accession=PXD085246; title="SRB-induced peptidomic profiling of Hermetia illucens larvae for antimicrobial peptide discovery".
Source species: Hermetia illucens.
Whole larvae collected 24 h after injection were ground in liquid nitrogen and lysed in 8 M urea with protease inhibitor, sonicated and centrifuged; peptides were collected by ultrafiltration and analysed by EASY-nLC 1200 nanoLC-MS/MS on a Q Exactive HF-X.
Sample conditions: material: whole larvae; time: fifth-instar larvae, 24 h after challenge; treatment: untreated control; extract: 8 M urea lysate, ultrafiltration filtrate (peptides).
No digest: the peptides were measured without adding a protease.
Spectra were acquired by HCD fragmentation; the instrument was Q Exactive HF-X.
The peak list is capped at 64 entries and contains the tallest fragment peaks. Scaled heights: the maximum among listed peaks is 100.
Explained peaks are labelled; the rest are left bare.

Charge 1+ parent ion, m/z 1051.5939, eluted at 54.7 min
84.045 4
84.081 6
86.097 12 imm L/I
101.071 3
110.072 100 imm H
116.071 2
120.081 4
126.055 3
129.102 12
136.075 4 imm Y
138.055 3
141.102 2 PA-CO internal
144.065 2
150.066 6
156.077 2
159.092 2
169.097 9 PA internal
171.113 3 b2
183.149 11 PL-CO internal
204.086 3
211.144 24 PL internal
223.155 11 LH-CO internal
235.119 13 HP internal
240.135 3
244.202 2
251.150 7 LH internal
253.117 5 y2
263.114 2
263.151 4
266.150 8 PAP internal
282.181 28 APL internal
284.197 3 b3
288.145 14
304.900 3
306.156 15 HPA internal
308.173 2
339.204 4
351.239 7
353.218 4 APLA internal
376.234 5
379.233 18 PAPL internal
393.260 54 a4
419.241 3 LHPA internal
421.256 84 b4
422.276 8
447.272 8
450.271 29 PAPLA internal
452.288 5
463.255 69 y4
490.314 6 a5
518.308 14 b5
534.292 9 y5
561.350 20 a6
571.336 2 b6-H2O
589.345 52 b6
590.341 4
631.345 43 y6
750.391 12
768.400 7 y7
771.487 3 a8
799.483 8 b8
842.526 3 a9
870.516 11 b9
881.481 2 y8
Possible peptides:
- GLLHPAPLAY | near certain, 99%
Modified residues: none; Chemical formula: C51H78N12O12; Share of listed intensity explained: 84%; Cleavages seen: 7 of 9; From protein: Larval cuticle protein A2B (HERILL_LOCUS6310, A0A7R8YT67); Organism: Hermetia illucens; Stretches of unproven order: G1-L2, P7-L8